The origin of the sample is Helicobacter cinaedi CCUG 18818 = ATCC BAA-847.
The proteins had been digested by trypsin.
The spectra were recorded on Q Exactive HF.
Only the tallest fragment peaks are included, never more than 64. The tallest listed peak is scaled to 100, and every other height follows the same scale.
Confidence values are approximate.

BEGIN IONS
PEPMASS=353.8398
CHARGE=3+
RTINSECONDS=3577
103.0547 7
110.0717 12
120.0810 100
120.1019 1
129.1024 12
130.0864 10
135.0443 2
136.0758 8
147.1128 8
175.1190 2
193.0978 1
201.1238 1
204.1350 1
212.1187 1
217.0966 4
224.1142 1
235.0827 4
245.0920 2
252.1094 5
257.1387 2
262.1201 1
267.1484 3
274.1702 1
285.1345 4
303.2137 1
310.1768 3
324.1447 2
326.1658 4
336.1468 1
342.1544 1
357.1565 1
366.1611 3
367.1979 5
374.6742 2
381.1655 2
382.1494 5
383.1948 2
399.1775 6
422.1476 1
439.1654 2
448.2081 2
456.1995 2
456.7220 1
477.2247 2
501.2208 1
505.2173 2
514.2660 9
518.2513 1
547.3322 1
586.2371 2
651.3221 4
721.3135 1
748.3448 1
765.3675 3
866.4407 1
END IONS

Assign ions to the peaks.
- 147.1128: y1 +K
- 310.1768: y2 +Y
- 367.1979: y3 +G
- 514.2660: y4 +F
- 651.3221: y5 +H
- 326.1658: y5^2+
- 765.3675: y6 +N
- 456.7220: y7^2+ +F
- 129.1024: y1-H2O
- 130.0864: y1-NH3
- 748.3448: y6-NH3
- 374.6742: y6-NH3^2+
- 448.2081: y7-NH3^2+
- 267.1484: a2
- 224.1142: NH-CO internal
- 252.1094: NH internal
- 257.1387: HF-CO internal
- 262.1201: FN internal
- 285.1345: HF internal
- 342.1544: HFG internal
- 399.1775: FNH internal
- 456.1995: NHFG internal
- 505.2173: HFGY internal
- 110.0717: Imm-H
- 120.0810: Imm-F
- 136.0758: Imm-Y

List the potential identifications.
FFNHFGYK (99%)

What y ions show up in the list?
y1, y2, y3, y4, y5, y6 and y7.